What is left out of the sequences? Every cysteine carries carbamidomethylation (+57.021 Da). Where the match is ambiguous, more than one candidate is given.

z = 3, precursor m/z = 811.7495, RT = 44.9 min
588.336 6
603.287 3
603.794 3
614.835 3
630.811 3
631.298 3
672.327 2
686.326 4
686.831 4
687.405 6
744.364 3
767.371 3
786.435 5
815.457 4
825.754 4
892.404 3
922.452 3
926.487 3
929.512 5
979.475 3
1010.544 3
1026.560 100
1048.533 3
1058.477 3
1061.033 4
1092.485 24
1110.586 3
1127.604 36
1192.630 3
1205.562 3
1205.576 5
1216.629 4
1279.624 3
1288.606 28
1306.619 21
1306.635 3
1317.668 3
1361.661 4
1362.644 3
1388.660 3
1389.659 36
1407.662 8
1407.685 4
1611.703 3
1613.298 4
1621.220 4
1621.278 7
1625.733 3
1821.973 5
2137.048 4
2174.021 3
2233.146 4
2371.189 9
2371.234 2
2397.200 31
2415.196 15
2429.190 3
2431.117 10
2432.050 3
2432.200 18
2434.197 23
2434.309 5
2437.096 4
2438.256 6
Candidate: AELTDKGFDDLTTPNQVEQALK 90%
Mods: none
Molecular formula: C105H169N27O39
Error: +8.0 ppm
Organism: Chryseobacterium nematophagum
Order taken from the database: A1-E2, L3-D10, E18-A20, L21-K22
Matched peaks:
m/z 588.336: y(5)
m/z 687.405: y(6)
m/z 815.457: y(7)
m/z 929.512: y(8)
m/z 1026.560: y(9)
m/z 1127.604: y(10)
m/z 614.835: y(11)++
m/z 2233.146: y(20)
m/z 1092.485: b(10)
m/z 1205.562: b(11)
m/z 603.287: b(11)++
m/z 1306.619: b(12)
m/z 1407.662: b(13)
m/z 2174.021: b(20)
m/z 1110.586: y(10)-NH3
m/z 1288.606: b(12)-H2O
m/z 1389.659: b(13)-H2O
m/z 603.794: b(11)++ 13C

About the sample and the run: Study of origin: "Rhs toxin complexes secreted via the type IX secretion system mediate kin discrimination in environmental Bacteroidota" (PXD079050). Taxonomy: Chryseobacterium nematophagum. Conditions of this sample: material: culture supernatant (secreted proteins); time: overnight culture; extract: TCA precipitation. The peptides result from digestion with trypsin. Tandem mass spectra were obtained on timsTOF HT.